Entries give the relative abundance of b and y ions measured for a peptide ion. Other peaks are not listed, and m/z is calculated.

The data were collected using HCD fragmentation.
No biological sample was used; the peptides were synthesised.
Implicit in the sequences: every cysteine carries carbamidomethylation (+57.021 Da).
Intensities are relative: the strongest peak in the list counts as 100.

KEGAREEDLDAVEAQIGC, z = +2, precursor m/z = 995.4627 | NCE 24
179.05|8 [y1]
236.07|10 [y2]
258.14|2 [b2]
349.15|22 [y3]
477.21|14 [y4]
542.30|1 [b5]
548.25|14 [y5]
607.79|3 [b11++]
657.32|5 [b12++]
671.35|1 [b6]
677.29|13 [y6]
721.84|12 [b13++]
757.36|17 [b14++]
776.36|4 [y7]
800.39|4 [b7]
821.39|93 [b15++]
847.40|9 [y8]
866.89|1 [y16++]
877.93|100 [b16++]
906.44|33 [b17++]
915.42|13 [b8]
931.42|2 [y17++]
962.42|1 [y9]
1028.50|4 [b9]
1075.51|4 [y10]
1143.53|15 [b10]
1214.56|6 [b11]
1313.63|17 [b12]
1442.68|13 [b13]
1513.71|10 [b14]
1641.77|7 [b15]
1732.78|2 [y16]

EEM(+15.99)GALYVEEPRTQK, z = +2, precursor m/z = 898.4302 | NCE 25
534.19|33 [b5]
629.37|100 [y5]
647.27|33 [b6]
758.42|44 [y6]
769.39|44 [y13++]
810.33|22 [b7]
887.46|89 [y7]
909.40|22 [b8]
986.53|78 [y8]
1149.59|78 [y9]
1262.67|44 [y10]
1390.73|11 [y12]

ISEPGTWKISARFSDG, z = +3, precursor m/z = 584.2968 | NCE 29
191.07|2 [y2]
201.12|10 [b2]
490.76|2 [y9++]
581.27|1 [y5]
583.80|6 [y10++]
634.33|3 [y11++]
652.30|3 [y6]
662.84|5 [y12++]
711.36|100 [y13++]
739.34|14 [y7]
775.88|17 [y14++]
819.40|72 [y15++]
852.42|11 [y8]
899.46|2 [b8]
980.52|7 [y9]
1166.60|3 [y10]
1421.72|2 [y13]

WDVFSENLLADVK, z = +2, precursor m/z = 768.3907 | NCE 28
147.11|9 [y1]
246.18|16 [y2]
302.11|100 [b2]
361.21|15 [y3]
401.18|43 [b3]
432.25|25 [y4]
545.33|15 [y5]
548.25|5 [b4]
568.30|3 [y10++]
617.84|5 [y11++]
635.28|2 [b5]
658.41|7 [y6]
772.46|19 [y7]
878.37|2 [b7]
901.50|21 [y8]
988.53|80 [y9]
991.45|3 [b8]
1104.54|3 [b9]
1135.60|97 [y10]
1175.57|2 [b10]
1234.67|44 [y11]
1290.60|2 [b11]
1349.69|22 [y12]

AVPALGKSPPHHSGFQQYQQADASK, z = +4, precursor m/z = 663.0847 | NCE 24
147.11|5 [y1]
171.11|37 [b2]
234.14|11 [y2]
268.17|1 [b3]
305.18|13 [y3]
310.16|5 [y6++]
339.20|4 [b4]
374.19|11 [y7++]
420.21|15 [y4]
452.29|5 [b5]
455.72|21 [y8++]
491.25|47 [y5]
519.75|7 [y9++]
537.95|11 [b16+++]
580.64|28 [b17+++]
619.30|92 [y6]
634.99|11 [b18+++]
677.68|5 [b19+++]
720.36|5 [b20+++]
724.44|3 [b8]
733.35|4 [y20+++]
742.39|11 [b15++]
744.04|3 [b21+++]
747.36|95 [y7]
771.05|4 [y21+++]
782.39|3 [b22+++]
794.72|4 [y22+++]
797.87|1 [y14++]
806.42|47 [b16++]
827.08|100 [y23+++]
870.45|81 [b17++]
910.43|53 [y8]
951.98|17 [b18++]
963.45|3 [y17++]
1006.96|1 [y18++]
1016.01|5 [b19++]
1038.49|12 [y9]

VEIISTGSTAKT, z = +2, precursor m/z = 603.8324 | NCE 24
120.07|2 [y1]
229.12|100 [b2]
248.16|6 [y2]
319.20|2 [y3]
342.20|57 [b3]
420.25|2 [y4]
455.29|12 [b4]
489.78|11 [y10++]
507.28|2 [y5]
542.32|3 [b5]
544.30|2 [b11++]
554.30|1 [y11++]
564.30|9 [y6]
665.35|10 [y7]
752.38|47 [y8]
865.46|32 [y9]
959.50|1 [b10]
978.55|31 [y10]
1107.59|3 [y11]

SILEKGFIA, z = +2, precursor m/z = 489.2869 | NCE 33
201.12|81 [b2]
203.14|14 [y2]
314.21|7 [b3]
443.25|6 [b4]
535.32|49 [y5]
571.34|4 [b5]
628.37|20 [b6]
664.37|34 [y6]
775.43|46 [b7]
777.45|100 [y7]

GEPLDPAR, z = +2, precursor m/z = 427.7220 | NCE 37
175.12|15 [y1]
187.07|6 [b2]
334.69|6 [y6++]
343.21|100 [y3]
458.24|17 [y4]
571.32|19 [y5]
668.37|13 [y6]